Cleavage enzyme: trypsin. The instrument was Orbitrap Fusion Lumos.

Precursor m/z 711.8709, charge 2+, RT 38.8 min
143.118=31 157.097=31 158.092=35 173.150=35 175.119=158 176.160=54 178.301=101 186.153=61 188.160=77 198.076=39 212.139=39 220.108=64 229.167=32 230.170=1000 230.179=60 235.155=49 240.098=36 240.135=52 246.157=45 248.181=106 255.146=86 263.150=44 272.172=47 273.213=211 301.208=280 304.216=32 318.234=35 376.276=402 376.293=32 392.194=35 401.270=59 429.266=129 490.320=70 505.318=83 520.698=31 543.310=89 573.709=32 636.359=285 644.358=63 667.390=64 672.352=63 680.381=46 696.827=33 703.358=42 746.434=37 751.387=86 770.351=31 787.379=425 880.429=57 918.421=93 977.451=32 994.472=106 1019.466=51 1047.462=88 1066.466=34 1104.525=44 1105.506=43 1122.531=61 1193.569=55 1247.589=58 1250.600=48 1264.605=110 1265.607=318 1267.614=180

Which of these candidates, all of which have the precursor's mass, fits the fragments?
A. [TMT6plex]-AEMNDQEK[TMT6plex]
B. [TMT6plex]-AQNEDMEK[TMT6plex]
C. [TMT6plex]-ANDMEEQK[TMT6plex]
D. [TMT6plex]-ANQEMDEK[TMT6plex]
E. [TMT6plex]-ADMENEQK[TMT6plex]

The peptide is [TMT6plex]-AQNEDMEK[TMT6plex] (B).

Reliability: 0.99
Explained peaks: cleaved tag at 230.170, a1+ at 273.213, b1+ at 301.208, y1+ at 376.276, a2+ at 401.270, b2+ at 429.266, y2+ at 505.318, b3+ at 543.310, y3+ at 636.359, a4+ at 644.358, b4+ at 672.352, p-NH3++ at 703.358, y4+ at 751.387, b5-NH3+ at 770.351, b5+ at 787.379, y5+ at 880.429, b6+ at 918.421, y6-NH3+ at 977.451, y6+ at 994.472, a7+ at 1019.466, b7+ at 1047.462, y7-H2O+ at 1104.525, y7-NH3+ at 1105.506, y7+ at 1122.531